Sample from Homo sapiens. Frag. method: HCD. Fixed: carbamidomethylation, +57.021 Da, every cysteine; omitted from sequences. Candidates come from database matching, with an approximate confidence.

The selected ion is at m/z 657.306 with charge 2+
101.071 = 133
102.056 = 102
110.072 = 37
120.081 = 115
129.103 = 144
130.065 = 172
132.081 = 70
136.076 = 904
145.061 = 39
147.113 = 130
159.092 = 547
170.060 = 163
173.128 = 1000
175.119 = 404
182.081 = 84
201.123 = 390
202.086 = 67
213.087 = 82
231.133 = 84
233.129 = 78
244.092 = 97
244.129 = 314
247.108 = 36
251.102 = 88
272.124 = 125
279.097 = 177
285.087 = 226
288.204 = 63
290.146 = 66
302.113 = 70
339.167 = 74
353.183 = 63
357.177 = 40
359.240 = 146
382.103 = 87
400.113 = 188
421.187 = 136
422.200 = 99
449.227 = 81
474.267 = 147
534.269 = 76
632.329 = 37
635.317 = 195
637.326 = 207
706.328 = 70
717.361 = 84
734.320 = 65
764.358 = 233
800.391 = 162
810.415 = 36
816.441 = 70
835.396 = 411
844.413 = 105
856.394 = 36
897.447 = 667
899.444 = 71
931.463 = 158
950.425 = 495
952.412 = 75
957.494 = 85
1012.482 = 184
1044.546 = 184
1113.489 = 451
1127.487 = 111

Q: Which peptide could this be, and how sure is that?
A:
* SLYDAETLMDR (0.99)

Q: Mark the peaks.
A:
175.119 → y1
290.146 → y2
421.187 → y3
534.269 → y4
635.317 → y5
764.358 → y6
835.396 → y7
950.425 → y8
1113.489 → y9
201.123 → b2
173.128 → a2
251.102 → int. YD-CO
279.097 → int. YD
102.056 → imm. E
136.076 → imm. Y